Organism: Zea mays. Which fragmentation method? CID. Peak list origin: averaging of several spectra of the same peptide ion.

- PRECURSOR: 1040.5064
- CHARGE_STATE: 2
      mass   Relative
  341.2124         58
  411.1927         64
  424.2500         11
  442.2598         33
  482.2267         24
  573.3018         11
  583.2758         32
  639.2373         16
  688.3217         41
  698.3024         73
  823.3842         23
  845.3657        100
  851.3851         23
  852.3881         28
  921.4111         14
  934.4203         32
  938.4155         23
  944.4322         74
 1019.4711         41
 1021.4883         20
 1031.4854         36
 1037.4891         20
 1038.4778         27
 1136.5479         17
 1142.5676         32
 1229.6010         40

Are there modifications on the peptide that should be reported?
No modifications to list.

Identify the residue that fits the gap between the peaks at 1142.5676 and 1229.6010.
They sit 87.0334 apart, and that matches serine (S) (residue mass 87.0320).

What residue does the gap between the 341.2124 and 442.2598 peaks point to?
Taking the difference yields 101.0474, in agreement with threonine (T), residue mass 101.0477.

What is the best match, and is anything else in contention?
LVQTMDYSVVVFDTAPTGH
Match probability: 0.99

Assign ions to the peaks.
[(411.1927, "y4"), (482.2267, "y5"), (583.2758, "y6"), (698.3024, "y7"), (845.3657, "y8"), (944.4322, "y9"), (1142.5676, "y11"), (1229.6010, "y12"), (934.4203, "y17 2+"), (341.2124, "b3"), (442.2598, "b4"), (573.3018, "b5"), (688.3217, "b6"), (851.3851, "b7"), (938.4155, "b8"), (1037.4891, "b9"), (1136.5479, "b10"), (424.2500, "b4-H2O"), (1019.4711, "b9-H2O"), (823.3842, "a7"), (1031.4854, "prec-H2O 2+")]

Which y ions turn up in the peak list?
y4, y5, y6, y7, y8, y9, y11, y12 and y17.